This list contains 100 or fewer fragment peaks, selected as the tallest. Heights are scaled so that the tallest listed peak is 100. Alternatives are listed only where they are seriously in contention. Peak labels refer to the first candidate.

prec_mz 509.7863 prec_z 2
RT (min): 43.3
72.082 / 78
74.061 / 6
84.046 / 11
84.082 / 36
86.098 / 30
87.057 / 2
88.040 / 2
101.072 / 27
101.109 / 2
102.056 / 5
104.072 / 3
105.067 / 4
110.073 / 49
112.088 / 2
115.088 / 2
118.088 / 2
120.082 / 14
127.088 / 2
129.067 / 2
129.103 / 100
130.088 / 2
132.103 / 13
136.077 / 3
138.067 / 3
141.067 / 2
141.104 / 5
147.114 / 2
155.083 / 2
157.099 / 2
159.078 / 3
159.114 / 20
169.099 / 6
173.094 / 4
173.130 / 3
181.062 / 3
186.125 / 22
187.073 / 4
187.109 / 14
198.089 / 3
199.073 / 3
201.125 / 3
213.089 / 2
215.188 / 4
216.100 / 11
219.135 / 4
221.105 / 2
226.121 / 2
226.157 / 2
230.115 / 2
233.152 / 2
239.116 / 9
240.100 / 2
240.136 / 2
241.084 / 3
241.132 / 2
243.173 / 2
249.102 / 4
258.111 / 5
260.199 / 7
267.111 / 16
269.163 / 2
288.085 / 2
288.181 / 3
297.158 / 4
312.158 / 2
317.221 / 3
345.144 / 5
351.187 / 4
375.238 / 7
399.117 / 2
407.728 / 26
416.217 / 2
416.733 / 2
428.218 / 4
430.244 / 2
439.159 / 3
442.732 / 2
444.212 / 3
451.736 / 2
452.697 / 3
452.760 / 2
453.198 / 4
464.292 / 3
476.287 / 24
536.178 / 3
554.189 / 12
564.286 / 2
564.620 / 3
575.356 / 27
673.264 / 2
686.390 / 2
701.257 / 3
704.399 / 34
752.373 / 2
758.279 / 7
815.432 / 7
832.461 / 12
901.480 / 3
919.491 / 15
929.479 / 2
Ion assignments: imm. V at 72.082, imm. T at 74.061, imm. E-H2O at 84.046, imm. L/I at 86.098, imm. Q at 101.072, imm. E at 102.056, imm. R-NH3 at 112.088, y1+ at 132.103, a2+ at 159.114, b2-H2O+ at 169.099, b2+ at 187.109, internal-SQ-H2O at 198.089, y2-H2O+ at 201.125, internal-SQ at 216.100, y2+ at 219.135, internal-QE-CO at 230.115, internal-QE-H2O at 240.100, internal-QE at 258.111, y5++ at 288.181, b3-H2O+ at 297.158, internal-SQE at 345.144, y3+ at 375.238, y7-H2O++ at 407.728, a4+ at 416.217, y7++ at 416.733, b4+ at 444.212, y8-NH3++ at 451.736, y4+ at 476.287, y5+ at 575.356, y6-H2O+ at 686.390, y6+ at 704.399, y7-NH3+ at 815.432, y7+ at 832.461, y8-H2O+ at 901.480, y8+ at 919.491
Interpretation: VSQEVTRSL
Certainty: confident, 99%
Lower-ranked matches: none
Modified residues: none
Elemental formula: C42H75N13O16
Theoretical neutral mass: 1017.5455 Da
Precursor error: +12.3 ppm
Share of listed intensity explained: 50%
Bond coverage: 8 of 8
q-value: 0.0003
Species: Homo sapiens
Order not shown by the fragments: none
Further peaks fit a co-eluting peptide: HEGDDFGKL, 2+, precursor 509.24. Ions: y2+ at 260.199, b2+ at 267.111, y3+ at 317.221, b4+ at 439.159, y4+ at 464.292, b5+ at 554.189, b6+ at 701.257, b7+ at 758.279

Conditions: organism=Homo sapiens. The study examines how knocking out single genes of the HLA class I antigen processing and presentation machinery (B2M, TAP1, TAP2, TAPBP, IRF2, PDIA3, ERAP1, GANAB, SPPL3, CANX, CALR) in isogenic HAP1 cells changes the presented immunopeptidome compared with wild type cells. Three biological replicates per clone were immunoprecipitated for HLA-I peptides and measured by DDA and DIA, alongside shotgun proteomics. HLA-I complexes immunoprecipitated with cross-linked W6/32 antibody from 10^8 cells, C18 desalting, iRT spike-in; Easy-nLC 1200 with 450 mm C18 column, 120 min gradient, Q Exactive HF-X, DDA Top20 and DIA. Sample conditions: strain: HAP1; material: cultured cells; extract: HLA class I immunopeptides (W6/32 immunoprecipitation). Protease digestion: not performed. Fragmented by HCD.